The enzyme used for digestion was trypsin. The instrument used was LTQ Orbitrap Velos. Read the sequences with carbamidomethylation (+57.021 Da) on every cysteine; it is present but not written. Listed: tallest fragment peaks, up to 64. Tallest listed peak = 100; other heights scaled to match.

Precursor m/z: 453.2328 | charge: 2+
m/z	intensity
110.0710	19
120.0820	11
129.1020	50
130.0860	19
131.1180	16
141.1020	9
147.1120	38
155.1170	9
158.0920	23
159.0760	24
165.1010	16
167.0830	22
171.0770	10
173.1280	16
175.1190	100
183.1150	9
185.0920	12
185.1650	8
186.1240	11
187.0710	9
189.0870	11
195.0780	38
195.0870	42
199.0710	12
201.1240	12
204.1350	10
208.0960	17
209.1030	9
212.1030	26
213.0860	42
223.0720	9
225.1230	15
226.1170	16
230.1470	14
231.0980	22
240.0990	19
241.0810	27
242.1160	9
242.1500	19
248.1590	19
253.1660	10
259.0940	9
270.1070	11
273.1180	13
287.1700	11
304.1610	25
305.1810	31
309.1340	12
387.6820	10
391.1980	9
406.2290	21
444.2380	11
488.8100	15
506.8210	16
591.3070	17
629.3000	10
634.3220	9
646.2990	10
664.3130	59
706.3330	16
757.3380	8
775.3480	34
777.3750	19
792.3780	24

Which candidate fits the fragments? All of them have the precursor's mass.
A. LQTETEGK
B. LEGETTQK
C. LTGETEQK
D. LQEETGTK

Option D, LQEETGTK. Series b and y, matched ions: 5 for A, 2 for B, 2 for C and 7 for D.

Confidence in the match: 99%
Ions assigned:
| m/z | ion |
|---|---|
| 147.1120 | y1 |
| 248.1590 | y2 |
| 305.1810 | y3 |
| 406.2290 | y4 |
| 664.3130 | y6 |
| 792.3780 | y7 |
| 242.1500 | b2 |
| 129.1020 | y1-H2O |
| 130.0860 | y1-NH3 |
| 230.1470 | y2-H2O |
| 287.1700 | y3-H2O |
| 646.2990 | y6-H2O |
| 775.3480 | y7-NH3 |
| 387.6820 | y7-H2O^2+ |
| 225.1230 | b2-NH3 |